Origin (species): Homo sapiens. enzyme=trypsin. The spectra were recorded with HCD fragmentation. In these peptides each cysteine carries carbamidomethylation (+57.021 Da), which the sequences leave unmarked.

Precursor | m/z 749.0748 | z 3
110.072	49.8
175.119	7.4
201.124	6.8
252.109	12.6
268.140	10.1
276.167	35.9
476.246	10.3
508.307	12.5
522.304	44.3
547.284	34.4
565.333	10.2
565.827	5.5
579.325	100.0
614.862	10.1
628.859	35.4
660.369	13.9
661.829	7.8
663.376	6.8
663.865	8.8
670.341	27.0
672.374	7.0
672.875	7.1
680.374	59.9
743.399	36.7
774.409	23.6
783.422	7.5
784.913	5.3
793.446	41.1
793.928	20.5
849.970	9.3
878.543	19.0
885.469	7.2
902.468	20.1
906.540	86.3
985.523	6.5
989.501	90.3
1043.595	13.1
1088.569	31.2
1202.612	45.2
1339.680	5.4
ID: (pyro)-QRLLADLLHNVSQNIAAETR
Probability correct: 99%
Mods: cyclisation to pyroglutamate on the N-terminus | Chemical formula: C96H161N31O31 | Calculated mass: 2244.1975 Da | Error: +2.3 ppm | Matched intensity: 89% | Protein's organism: Homo sapiens
Ion assignments: 579.325 = b(10)++, 989.501 = y(9), 906.540 = b(8), 680.374 = b(6), 110.072 = H immonium, 1202.612 = y(11), 522.304 = b(9)++, 743.399 = precursor-NH3+++, 276.167 = y(2), 628.859 = b(11)++, 547.284 = y(5), 1088.569 = y(10), 670.341 = y(12)++, 774.409 = y(7), 902.468 = y(8), 878.543 = a(8), 660.369 = y(6), 1043.595 = b(9), 252.109 = internal HN, 476.246 = y(4), 268.140 = b(2), 849.970 = b(15)++, 663.865 = b(12)-NH3++, 661.829 = y(12)-NH3++, 783.422 = y(14)++, 175.119 = y(1), 672.875 = b(12)++ 13C, 672.374 = b(12)++, 663.376 = b(12)-H2O++, 985.523 = b(18)++, 1339.680 = y(12), 784.913 = b(14)-NH3++